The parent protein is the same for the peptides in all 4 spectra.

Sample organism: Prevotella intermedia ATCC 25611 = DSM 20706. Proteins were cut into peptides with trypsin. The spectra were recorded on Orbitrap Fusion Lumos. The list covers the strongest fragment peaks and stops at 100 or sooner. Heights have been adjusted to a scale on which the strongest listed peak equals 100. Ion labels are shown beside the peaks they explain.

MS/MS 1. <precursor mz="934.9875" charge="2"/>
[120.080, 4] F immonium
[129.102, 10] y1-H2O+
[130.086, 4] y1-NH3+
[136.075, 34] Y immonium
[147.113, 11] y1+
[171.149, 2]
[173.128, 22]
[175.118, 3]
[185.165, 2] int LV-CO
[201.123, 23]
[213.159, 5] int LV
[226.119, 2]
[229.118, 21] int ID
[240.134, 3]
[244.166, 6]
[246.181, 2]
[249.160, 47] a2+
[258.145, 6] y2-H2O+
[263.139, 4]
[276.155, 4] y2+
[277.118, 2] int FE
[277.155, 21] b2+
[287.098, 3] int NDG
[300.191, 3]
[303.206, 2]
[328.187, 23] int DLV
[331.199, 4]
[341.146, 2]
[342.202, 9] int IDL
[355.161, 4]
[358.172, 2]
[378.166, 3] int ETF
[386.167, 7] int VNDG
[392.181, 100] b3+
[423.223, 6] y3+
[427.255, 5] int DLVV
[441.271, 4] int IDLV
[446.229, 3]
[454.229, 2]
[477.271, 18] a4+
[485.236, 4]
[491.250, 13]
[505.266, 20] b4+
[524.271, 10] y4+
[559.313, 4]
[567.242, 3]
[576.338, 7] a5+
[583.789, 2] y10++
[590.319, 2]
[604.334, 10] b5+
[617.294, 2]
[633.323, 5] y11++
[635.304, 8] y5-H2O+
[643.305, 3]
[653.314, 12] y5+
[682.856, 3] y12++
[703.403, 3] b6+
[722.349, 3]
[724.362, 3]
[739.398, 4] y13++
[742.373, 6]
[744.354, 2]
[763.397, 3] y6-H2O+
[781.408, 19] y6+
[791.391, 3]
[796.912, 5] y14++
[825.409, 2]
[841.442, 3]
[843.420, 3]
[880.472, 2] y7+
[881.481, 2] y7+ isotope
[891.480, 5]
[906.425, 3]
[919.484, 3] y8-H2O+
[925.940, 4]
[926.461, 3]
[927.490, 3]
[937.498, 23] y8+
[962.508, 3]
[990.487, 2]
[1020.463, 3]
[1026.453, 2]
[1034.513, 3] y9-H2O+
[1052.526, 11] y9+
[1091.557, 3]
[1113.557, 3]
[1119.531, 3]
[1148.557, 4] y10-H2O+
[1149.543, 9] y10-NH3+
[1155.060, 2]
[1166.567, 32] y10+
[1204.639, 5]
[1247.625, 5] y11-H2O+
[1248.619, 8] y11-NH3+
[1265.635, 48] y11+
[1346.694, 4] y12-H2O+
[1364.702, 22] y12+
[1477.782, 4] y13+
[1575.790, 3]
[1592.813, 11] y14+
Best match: YIDLVVNDGVKETFEK (99%)
Likely also present: TVVEGEGGM(+15.99)IHSDIFVADGKYTFSPK, 3+, precursor 934.12. Ions: b2+ at 201.123 | y2+ at 244.166 | b3+ at 300.191 | y3+ at 331.199 | y6+ at 742.373 | y8+ at 927.490 | y10+ at 1113.557

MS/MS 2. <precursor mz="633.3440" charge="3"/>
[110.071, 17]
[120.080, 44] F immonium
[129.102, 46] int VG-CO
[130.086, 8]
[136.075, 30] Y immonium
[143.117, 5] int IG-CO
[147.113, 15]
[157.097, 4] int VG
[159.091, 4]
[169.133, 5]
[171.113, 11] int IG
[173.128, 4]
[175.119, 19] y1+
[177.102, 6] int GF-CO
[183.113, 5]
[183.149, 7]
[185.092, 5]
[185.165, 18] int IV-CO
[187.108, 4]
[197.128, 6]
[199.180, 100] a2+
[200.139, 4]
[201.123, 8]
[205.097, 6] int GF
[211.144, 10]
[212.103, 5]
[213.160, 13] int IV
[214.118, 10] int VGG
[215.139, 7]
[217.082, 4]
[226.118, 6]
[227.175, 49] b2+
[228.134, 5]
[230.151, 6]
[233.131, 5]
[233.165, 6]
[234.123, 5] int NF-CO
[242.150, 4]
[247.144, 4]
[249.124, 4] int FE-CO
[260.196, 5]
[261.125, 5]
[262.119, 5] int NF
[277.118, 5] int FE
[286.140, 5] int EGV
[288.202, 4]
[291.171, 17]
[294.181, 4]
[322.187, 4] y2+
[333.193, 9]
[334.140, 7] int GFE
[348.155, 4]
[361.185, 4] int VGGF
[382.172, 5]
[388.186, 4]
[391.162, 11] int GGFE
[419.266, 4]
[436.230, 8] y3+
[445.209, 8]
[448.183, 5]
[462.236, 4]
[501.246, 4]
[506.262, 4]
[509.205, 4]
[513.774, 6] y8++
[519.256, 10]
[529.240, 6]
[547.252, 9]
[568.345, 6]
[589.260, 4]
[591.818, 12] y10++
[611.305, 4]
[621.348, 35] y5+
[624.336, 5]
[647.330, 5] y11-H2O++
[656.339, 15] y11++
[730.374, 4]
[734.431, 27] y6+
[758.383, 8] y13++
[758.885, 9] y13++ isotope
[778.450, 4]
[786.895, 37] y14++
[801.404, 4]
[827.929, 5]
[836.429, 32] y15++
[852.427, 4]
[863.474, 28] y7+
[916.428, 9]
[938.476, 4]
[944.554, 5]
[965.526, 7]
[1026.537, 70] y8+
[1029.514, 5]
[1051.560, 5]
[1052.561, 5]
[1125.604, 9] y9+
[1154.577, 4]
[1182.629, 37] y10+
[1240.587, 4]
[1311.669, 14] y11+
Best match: LIVGGFEGVYEIGKNFR (99%)

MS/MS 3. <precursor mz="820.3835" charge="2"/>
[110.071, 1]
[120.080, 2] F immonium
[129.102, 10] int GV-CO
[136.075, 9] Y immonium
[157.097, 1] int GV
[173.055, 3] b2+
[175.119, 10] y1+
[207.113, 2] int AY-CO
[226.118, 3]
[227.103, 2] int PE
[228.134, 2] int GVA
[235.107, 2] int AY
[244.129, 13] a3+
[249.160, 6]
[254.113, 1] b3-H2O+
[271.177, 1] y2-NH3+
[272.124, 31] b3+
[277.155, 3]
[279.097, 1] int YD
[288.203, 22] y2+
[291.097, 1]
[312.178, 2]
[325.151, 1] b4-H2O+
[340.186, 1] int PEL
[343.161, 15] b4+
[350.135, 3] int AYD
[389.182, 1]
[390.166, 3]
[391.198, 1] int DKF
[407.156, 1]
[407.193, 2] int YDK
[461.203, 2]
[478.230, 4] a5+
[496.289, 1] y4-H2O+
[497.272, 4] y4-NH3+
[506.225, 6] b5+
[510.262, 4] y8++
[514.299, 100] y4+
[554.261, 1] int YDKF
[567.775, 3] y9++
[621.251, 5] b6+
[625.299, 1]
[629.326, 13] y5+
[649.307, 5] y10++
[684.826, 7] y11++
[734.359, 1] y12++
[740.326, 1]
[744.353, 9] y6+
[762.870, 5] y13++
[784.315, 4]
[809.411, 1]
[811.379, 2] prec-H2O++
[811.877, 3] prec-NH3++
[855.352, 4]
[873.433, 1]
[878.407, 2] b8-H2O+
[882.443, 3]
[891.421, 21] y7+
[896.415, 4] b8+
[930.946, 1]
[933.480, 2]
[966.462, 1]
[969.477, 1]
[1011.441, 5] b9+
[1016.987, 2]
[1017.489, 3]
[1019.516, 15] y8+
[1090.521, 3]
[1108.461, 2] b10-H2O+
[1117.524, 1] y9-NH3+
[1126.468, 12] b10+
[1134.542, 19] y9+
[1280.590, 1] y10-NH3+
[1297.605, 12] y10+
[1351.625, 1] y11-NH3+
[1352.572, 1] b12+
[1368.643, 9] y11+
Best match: DGVAYDKFDDPELR (99%)

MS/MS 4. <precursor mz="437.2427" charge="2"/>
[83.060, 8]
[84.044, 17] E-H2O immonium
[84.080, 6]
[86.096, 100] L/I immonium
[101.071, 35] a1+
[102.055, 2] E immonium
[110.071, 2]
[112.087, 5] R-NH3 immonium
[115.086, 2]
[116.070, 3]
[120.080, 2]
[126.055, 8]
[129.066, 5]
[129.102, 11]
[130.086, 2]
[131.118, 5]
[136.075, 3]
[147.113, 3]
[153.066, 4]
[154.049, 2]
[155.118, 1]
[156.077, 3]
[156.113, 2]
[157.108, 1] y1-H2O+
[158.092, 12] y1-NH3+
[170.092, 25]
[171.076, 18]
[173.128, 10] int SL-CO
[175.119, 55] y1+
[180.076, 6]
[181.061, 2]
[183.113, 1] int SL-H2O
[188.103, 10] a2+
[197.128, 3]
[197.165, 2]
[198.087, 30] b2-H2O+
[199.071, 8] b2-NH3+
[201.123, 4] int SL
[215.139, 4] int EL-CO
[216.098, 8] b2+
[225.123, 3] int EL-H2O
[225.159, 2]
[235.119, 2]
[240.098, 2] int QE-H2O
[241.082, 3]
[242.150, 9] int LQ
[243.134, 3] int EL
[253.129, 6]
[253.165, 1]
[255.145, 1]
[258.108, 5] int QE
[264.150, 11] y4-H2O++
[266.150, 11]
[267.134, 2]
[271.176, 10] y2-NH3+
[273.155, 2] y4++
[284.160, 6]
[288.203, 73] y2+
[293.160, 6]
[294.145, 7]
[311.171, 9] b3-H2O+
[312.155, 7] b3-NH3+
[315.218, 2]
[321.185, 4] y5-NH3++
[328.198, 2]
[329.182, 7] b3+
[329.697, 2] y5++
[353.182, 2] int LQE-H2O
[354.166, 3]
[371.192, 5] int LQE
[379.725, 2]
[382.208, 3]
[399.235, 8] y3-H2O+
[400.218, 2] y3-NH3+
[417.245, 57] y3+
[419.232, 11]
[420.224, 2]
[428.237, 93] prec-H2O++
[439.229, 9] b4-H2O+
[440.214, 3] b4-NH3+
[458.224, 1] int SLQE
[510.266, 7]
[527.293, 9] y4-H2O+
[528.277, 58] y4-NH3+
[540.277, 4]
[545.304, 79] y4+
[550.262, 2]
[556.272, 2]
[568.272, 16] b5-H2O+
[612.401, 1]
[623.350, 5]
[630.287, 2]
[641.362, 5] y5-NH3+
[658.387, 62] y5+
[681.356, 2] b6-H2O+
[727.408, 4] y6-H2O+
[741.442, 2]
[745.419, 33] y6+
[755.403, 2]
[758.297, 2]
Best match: QSLQELR (99%)

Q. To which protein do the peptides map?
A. Lysine--tRNA ligase (lysS, A0A2D3L5L2).

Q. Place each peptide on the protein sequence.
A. QSLQELR (15-21), DGVAYDKFDDPELR (151-164), YIDLVVNDGVKETFEK (169-184), LIVGGFEGVYEIGKNFR (245-261).

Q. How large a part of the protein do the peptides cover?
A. 9% of the sequence (54 out of 576 residues).